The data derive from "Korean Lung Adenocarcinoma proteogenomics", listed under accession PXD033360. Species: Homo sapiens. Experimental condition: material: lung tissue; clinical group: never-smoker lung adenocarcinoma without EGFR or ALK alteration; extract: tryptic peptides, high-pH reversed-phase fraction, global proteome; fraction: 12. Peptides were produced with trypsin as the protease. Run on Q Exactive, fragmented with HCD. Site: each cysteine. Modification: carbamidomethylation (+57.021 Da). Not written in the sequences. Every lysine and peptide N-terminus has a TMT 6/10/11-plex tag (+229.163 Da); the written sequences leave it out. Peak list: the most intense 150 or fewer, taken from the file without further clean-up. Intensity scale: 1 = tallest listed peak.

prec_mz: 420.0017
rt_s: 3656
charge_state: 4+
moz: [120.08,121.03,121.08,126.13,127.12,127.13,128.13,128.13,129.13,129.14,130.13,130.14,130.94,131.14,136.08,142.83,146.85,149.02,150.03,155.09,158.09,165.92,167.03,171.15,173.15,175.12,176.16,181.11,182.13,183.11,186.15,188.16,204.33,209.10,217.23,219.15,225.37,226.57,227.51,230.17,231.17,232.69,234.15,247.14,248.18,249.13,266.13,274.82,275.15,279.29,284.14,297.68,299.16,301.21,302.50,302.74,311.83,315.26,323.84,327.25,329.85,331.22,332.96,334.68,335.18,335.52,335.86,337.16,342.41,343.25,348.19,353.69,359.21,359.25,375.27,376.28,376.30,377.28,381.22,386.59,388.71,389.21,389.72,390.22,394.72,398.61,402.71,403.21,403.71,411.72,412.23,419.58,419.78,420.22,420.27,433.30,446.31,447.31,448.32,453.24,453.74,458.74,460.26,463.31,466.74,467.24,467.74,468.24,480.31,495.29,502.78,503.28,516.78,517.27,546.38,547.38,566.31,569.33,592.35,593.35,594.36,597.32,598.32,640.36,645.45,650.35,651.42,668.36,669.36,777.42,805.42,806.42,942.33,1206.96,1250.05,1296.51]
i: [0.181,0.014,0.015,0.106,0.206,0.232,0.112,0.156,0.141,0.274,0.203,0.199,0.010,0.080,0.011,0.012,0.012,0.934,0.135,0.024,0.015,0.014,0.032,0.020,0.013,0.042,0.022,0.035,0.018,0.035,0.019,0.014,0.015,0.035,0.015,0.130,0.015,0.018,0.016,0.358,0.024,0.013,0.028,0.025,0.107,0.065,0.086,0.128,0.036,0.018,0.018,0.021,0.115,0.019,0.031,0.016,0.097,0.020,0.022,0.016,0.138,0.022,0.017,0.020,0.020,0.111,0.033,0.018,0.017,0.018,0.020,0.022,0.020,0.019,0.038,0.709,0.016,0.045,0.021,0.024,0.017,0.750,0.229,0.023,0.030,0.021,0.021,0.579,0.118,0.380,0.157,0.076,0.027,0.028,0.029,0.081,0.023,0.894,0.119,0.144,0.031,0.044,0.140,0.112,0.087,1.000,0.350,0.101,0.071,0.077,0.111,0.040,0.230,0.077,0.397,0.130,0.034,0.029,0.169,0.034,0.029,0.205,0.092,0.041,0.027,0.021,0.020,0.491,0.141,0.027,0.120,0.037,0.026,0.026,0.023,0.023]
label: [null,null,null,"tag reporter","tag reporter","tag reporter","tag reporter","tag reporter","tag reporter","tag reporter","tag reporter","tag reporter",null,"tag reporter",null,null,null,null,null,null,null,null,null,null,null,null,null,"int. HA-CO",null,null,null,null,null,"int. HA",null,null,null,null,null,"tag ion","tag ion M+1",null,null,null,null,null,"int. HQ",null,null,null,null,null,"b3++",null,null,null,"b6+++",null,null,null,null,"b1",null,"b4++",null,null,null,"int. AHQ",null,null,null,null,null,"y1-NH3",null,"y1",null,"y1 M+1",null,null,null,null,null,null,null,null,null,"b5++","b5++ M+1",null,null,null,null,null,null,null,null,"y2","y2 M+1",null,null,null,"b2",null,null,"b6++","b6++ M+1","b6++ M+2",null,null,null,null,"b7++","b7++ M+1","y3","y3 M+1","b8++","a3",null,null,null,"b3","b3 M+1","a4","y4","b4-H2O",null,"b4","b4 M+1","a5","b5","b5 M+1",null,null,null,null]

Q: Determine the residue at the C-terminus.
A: Lysine, K.

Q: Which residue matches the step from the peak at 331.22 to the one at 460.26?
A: They sit 129.04 apart, and that matches glutamate (E) (residue mass 129.04).

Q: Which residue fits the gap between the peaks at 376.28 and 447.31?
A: The step is 71.03; alanine (A) has residue mass 71.04 and matches it.

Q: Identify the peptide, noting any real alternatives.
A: TEHAHQVVVAK (0.99)

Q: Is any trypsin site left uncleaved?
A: No site was missed.

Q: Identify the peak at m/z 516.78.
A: It is b7++ at m/z 516.78: the first 7 residues (TEHAHQV), charge 2+.